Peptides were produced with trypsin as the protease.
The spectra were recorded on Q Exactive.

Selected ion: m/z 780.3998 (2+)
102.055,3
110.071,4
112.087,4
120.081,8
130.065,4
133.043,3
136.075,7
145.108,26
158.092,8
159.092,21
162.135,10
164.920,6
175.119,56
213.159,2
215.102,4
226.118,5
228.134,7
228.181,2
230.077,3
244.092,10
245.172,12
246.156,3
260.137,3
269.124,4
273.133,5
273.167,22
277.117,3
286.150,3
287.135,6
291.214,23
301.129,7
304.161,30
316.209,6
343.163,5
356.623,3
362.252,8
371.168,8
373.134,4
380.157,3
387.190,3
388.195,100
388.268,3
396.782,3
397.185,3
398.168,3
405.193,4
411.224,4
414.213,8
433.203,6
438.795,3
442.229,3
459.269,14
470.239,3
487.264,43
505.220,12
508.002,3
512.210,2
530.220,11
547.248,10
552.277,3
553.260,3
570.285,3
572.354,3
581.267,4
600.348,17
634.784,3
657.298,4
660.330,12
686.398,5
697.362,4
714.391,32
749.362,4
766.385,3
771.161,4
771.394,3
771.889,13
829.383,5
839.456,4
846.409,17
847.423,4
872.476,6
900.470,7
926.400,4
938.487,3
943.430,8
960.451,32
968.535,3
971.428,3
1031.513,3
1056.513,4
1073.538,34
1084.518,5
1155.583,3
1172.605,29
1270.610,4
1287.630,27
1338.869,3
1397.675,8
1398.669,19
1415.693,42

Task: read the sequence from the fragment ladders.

The precursor is at m/z 780.3998, its charge is 2+, and its neutral mass is 1558.785 Da.

y ions: C-terminus first, starting mass water plus a proton (19.018):
y1 175.119: +156.101 = R
y2 304.161: +129.042 = E
y3 433.203: +129.042 = E
y4 547.248: +114.045 = N
y5 660.330: +113.082 = L/I
y6 846.409: +186.079 = W
y7 960.451: +114.042 = N
y8 1073.538: +113.087 = L/I
y9 1172.605: +99.067 = V
y10 1287.630: +115.025 = D
How far from the last y ion to MH+? 272.16 = Q with the terminal +144.10

Reading the b ions from the N-terminus, with a proton (1.007) as the start:
b1 273.167: +272.160 = Q with the terminal +144.10
b2 388.195: +115.028 = D
b3 487.264: +99.069 = V
b4 600.348: +113.084 = L/I
b5 714.391: +114.043 = N
b6 900.470: +186.079 = W

Result: [+144.1021]-QDVLNWLNEER, 1558.786 Da (calculated). These steps cannot tell L from I.

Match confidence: near certain
Peak identities:
- y1 +R, 175.119
- y2 +E, 304.161
- y3 +E, 433.203
- y4 +N, 547.248
- y5 +L, 660.330
- y6 +W, 846.409
- y7 +N, 960.451
- y8 +L, 1073.538
- y9 +V, 1172.605
- y10 +D, 1287.630
- b1 +[+144.1021]-Q, 273.167
- b2 +D, 388.195
- b3 +V, 487.264
- b4 +L, 600.348
- b5 +N, 714.391
- b6 +W, 900.470
- y1-NH3, 158.092
- y2-H2O, 286.150
- y2-NH3, 287.135
- y4-NH3, 530.220
- y6-NH3, 829.383
- y7-NH3, 943.430
- y8-NH3, 1056.513
- y9-NH3, 1155.583
- y10-NH3, 1270.610
- b2-NH3, 371.168
- b3-NH3, 470.239
- b5-NH3, 697.362
- a1, 245.172
- a3, 459.269
- a4, 572.354
- a5, 686.398
- a6, 872.476
- precursor-H2O²⁺, 771.394
- precursor-NH3²⁺, 771.889
- int(VL), 213.159
- int(DV), 215.102
- int(LN), 228.134
- int(NE), 244.092
- int(NW-CO), 273.133
- int(NW), 301.129
- int(NEE), 373.134
- int(LNW), 414.213
- int(DVLN), 442.229
- imm(E), 102.055
- imm(R-NH3), 112.087
- imm(W), 159.092
- tag ion, 145.108